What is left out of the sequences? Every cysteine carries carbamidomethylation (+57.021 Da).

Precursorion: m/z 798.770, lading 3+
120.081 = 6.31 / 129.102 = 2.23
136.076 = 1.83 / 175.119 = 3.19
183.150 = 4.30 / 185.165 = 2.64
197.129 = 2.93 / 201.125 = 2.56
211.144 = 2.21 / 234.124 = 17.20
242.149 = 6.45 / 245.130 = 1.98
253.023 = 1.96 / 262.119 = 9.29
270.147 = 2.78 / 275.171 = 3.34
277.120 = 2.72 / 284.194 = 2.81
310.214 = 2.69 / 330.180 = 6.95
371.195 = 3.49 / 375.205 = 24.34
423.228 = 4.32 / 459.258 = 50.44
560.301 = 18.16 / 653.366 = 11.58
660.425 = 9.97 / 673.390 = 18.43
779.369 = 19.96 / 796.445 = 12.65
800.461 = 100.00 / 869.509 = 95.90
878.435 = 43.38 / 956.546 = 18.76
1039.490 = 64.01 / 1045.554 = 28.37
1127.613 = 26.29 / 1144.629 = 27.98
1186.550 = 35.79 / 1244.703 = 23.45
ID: NFIFSIIQSTVTSSPVLTPSQK
Probability: 0.90
Could also be: none close
PTMs: none
Elemental formula: C109H176N26O34
Calculated mass: 2393.2842 Da
Share of listed intensity explained: 47%
Observed mass: 2393.288 Da
Order taken from the database: N1-F2, F4-V11, T12-S13, P15-V16, P19-S20, Q21-K22
Fragment assignments: {"275.17": "y2", "459.26": "y4", "560.30": "y5", "673.39": "y6", "869.51": "y8", "956.55": "y9", "1144.63": "y11", "262.12": "b2", "375.21": "b3", "129.10": "y1-H2O", "1127.61": "y11-NH3", "234.12": "a2", "197.13": "internal PV", "201.13": "internal SI", "242.15": "internal IQ", "310.21": "internal PVL", "371.20": "internal SSPV", "120.08": "F immonium"}

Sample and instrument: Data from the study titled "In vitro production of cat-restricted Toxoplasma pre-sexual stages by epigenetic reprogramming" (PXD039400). The study covers Homo sapiens and Toxoplasma gondii RH. The sample: strain: RH AP2XII-1 mAID / AP2XI-2 mAID; material: infected human foreskin fibroblast cells; genotype: AP2XII-1 and AP2XI-2 conditional double knockdown (auxin-inducible degron); treatment: indole-3-acetic acid (AP2 depletion); time: 48 h; medium: DMEM with 10% fetal bovine serum. The protein sample was treated with trypsin for digestion. The measurements were made on Q Exactive HF.